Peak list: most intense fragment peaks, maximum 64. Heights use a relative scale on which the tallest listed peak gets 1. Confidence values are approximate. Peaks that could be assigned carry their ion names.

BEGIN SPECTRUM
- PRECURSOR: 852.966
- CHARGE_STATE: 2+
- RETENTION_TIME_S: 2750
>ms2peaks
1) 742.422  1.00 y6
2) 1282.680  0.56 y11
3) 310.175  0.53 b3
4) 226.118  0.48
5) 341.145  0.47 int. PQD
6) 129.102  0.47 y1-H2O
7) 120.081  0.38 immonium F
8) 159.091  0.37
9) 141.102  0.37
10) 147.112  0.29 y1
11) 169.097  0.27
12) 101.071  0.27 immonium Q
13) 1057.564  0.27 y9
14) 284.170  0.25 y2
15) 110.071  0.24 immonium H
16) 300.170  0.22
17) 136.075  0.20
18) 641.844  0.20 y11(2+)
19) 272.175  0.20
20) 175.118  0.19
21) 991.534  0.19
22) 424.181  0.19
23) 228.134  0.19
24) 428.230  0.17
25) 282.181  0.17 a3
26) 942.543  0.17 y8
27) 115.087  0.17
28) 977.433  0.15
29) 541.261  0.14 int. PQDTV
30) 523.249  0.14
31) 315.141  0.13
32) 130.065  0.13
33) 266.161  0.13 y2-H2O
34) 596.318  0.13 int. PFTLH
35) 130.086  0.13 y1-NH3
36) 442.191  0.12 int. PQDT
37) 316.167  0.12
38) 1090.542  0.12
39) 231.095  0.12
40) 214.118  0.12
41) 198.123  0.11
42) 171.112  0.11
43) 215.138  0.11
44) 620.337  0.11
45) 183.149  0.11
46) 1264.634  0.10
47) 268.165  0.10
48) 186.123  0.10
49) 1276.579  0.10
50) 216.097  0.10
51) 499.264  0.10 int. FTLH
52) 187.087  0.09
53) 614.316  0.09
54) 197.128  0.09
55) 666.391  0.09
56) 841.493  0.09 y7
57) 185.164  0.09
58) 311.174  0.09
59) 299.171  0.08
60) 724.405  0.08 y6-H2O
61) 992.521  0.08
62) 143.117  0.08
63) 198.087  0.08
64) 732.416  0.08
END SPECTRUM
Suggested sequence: [Gln->pyro-Glu]-QVVLPQDTVPFTLHK, probability 99%
PTMs: cyclisation to pyroglutamate on the N-terminus; Bonds covered: 8 of 14; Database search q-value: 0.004; Residues the ladder does not order: Q1-V3, P5-Q6, P10-L13

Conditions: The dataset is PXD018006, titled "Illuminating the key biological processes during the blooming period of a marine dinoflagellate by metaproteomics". Taxonomy: Prorocentrum donghaiense. Metaproteomic comparison of field-collected cells of the bloom-forming marine dinoflagellate Prorocentrum donghaiense at non-bloom, mid-bloom and late-bloom stages, asking how high biomass growth is sustained under low CO2 and inorganic nutrients. The deposited runs appear to be high-pH fractions of peptide samples. Experimental condition: material: cells (field phytoplankton); setting: coastal sea, dinoflagellate bloom area; extract: tryptic peptides, high-pH reversed-phase fraction. Digestion protease: trypsin. Mass spectrometer Q Exactive HF, fragmentation HCD.